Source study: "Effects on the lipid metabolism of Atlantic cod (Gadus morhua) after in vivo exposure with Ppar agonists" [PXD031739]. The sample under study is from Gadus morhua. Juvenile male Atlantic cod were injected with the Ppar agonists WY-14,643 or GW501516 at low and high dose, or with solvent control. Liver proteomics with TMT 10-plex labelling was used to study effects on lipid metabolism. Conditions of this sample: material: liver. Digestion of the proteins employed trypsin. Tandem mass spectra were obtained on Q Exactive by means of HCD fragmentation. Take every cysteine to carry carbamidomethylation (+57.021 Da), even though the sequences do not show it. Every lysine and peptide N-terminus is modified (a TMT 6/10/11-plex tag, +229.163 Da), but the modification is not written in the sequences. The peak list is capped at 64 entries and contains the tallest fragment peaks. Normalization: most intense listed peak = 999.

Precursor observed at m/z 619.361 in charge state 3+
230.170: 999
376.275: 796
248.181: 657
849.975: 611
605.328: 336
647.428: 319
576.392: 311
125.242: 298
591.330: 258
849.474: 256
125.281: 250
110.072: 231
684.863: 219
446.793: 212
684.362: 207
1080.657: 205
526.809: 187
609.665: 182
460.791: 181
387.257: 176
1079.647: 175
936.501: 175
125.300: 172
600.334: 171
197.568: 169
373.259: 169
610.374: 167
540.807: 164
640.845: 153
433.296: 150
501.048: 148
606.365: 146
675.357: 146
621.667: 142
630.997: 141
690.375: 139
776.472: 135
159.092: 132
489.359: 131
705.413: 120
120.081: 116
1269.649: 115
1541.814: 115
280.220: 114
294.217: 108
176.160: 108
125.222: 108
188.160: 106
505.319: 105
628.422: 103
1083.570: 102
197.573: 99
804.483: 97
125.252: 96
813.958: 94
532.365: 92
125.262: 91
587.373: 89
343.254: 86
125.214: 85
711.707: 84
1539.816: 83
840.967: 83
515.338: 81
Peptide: KWFCEASIK
Match confidence: firm
PTMs: only the fixed ones; Formula: C78[13C]12H141N16[15N]3O20S; Calculated mass: 1855.0635 Da; Share of listed intensity explained: 41%; Bonds covered: 8 of 8; Observed mass: 1855.061 Da; Order not shown by the fragments: none
Annotation:
- 120.081: imm(F)
- 159.092: imm(W)
- 230.170: whole tag
- 294.217: b1++
- 376.275: y1
- 387.257: b2++
- 460.791: b3++
- 489.359: y2
- 540.807: b4++
- 576.392: y3
- 605.328: b5++
- 640.845: b6++
- 647.428: y4
- 675.357: b7-H2O++
- 684.362: b7++
- 684.863: b7++ 13C
- 776.472: y5
- 936.501: y6
- 1083.570: y7
- 1269.649: y8